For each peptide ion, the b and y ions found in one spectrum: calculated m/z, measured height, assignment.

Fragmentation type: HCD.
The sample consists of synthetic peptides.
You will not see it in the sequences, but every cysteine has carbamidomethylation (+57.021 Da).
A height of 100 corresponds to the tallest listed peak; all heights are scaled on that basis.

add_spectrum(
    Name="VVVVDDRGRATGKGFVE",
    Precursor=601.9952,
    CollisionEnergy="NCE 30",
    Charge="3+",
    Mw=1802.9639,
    mz=np.array([803.421, 148.060, 779.428, 199.144, 589.325, 852.955, 828.963, 646.839, 753.887, 247.129, 677.383, 705.894, 298.213, 704.352, 627.335, 498.783]),
    int=np.array([100, 98, 66, 53, 33, 25, 24, 24, 19, 19, 15, 14, 9, 7, 4, 4]),
    ann=["y15(2+)", "y1", "b15(2+)", "b2", "y11(2+)", "y16(2+)", "b16(2+)", "y12(2+)", "y14(2+)", "y2", "b13(2+)", "b14(2+)", "b3", "y13(2+)", "b6", "b9(2+)"]
)

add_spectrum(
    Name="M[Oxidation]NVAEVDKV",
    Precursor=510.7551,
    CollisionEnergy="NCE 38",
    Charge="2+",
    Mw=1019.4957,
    mz=np.array([262.086, 361.154, 246.181, 361.208, 660.356, 460.277, 589.319, 759.425, 432.191, 118.086, 873.468]),
    int=np.array([100, 85, 73, 62, 54, 31, 21, 14, 9, 8, 5]),
    ann=["b2", "b3", "y2", "y3", "y6", "y4", "y5", "y7", "b4", "y1", "y8"]
)

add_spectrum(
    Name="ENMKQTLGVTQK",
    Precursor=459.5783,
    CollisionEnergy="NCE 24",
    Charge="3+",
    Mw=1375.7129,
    mz=np.array([532.309, 376.219, 732.334, 645.393, 567.321, 475.287, 501.801, 624.342, 323.200, 746.441, 147.113, 366.671, 275.171, 244.093, 266.658, 631.287, 238.147, 874.499, 423.213, 845.419, 902.440, 316.147, 375.133, 503.228, 451.724]),
    int=np.array([100, 16, 13, 11, 8, 7, 5, 4, 3, 3, 3, 2, 2, 2, 2, 2, 2, 1, 1, 1, 1, 1, 1, 1, 1]),
    ann=["y5", "y3", "b6", "y6", "y10(2+)", "y4", "y9(2+)", "y11(2+)", "y6(2+)", "y7", "y1", "b6(2+)", "y2", "b2", "y5(2+)", "b5", "y4(2+)", "y8", "b7(2+)", "b7", "b8", "b5(2+)", "b3", "b4", "b8(2+)"]
)

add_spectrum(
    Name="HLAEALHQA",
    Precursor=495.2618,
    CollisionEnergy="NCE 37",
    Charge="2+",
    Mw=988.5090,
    mz=np.array([251.150, 522.267, 635.351, 355.172, 451.230, 322.187, 218.114, 739.373, 539.294, 386.709, 852.457, 772.410, 468.257, 450.738, 668.336]),
    int=np.array([100, 75, 71, 48, 25, 19, 17, 17, 15, 12, 8, 8, 6, 6, 5]),
    ann=["b2", "b5", "b6", "y3", "b4", "b3", "y2", "y7", "y5", "b7(2+)", "y8", "b7", "y4", "b8(2+)", "y6"]
)

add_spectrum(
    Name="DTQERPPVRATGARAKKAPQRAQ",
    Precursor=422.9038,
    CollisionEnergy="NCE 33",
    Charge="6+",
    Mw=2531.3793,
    mz=np.array([300.167, 599.326, 502.273, 374.215, 147.076, 602.690, 217.082, 399.733, 335.685, 670.363, 218.114, 635.041, 499.299, 577.349, 427.921, 570.340, 463.780, 461.604, 315.646, 798.458, 333.202, 345.140]),
    int=np.array([100, 38, 32, 21, 18, 16, 12, 6, 6, 5, 4, 3, 3, 3, 2, 2, 1, 1, 1, 1, 1, 1]),
    ann=["y5(2+)", "y5", "y4", "y3", "y1", "y17(3+)", "b2", "y7(2+)", "y6(2+)", "y6", "y2", "y18(3+)", "y9(2+)", "y10(2+)", "y12(3+)", "y16(3+)", "y8(2+)", "y13(3+)", "b5(2+)", "y7", "y9(3+)", "b3"]
)

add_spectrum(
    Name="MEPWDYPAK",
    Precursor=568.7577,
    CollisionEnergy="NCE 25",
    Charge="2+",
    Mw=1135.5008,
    mz=np.array([438.716, 876.425, 261.090, 478.266, 779.372, 593.293, 315.203, 1005.468, 147.113, 503.237, 358.143, 822.313, 390.190, 218.150]),
    int=np.array([100, 41, 19, 3, 3, 3, 2, 2, 1, 1, 1, 1, 1, 1]),
    ann=["y7(2+)", "y7", "b2", "y4", "y6", "y5", "y3", "y8", "y1", "y8(2+)", "b3", "b6", "y6(2+)", "y2"]
)

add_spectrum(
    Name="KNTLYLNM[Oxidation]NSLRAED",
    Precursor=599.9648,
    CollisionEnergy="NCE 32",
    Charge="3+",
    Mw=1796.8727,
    mz=np.array([603.310, 690.342, 804.385, 620.340, 490.226, 733.424, 134.045, 457.277, 847.467, 497.755, 243.145, 951.420, 1065.463, 344.193, 476.214, 533.235, 832.925, 732.885, 424.237, 589.777, 263.087, 367.216, 768.404, 334.124, 994.503, 1178.547, 598.292]),
    int=np.array([100, 88, 85, 82, 45, 43, 38, 36, 30, 17, 17, 16, 12, 10, 9, 8, 6, 6, 6, 5, 5, 5, 5, 4, 4, 2, 2]),
    ann=["y5", "y6", "y7", "b5", "y4", "b6", "y1", "b4", "b7", "b8(2+)", "b2", "y8", "y9", "b3", "y8(2+)", "y9(2+)", "b14(2+)", "b12(2+)", "b7(2+)", "y10(2+)", "y2", "b6(2+)", "b13(2+)", "y3", "b8", "y10", "b10(2+)"]
)

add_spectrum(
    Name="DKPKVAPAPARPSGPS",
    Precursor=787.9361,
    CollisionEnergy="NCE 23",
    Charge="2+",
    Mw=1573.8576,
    mz=np.array([666.375, 730.423, 936.490, 639.382, 1007.527, 568.345, 1106.595, 807.472, 469.277, 768.400, 1331.743, 686.888, 1234.690, 1131.663, 444.209, 244.129]),
    int=np.array([100, 59, 54, 37, 33, 21, 11, 7, 6, 6, 4, 2, 2, 2, 2, 1]),
    ann=["y14(2+)", "y15(2+)", "y10", "b6", "y11", "b5", "y12", "b8", "b4", "y8", "y14", "b14(2+)", "y13", "b11", "y5", "b2"]
)

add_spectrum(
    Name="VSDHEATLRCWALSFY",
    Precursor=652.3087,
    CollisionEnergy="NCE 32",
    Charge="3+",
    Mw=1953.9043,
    mz=np.array([713.830, 182.081, 813.888, 770.372, 329.150, 678.312, 568.236, 585.272, 439.194, 639.273, 887.422, 740.321, 416.182, 505.257, 1009.506, 1426.653, 187.108, 1169.537, 1355.616, 853.405, 694.345, 302.135]),
    int=np.array([100, 96, 42, 42, 38, 31, 13, 10, 9, 7, 4, 4, 3, 3, 3, 3, 2, 1, 1, 1, 1, 1]),
    ann=["b12(2+)", "y1", "b14(2+)", "b13(2+)", "y2", "b11(2+)", "b5", "b10(2+)", "b4", "b6", "b15(2+)", "b7", "y3", "b9(2+)", "b9", "b12", "b2", "b10", "b11", "b8", "y11(2+)", "b3"]
)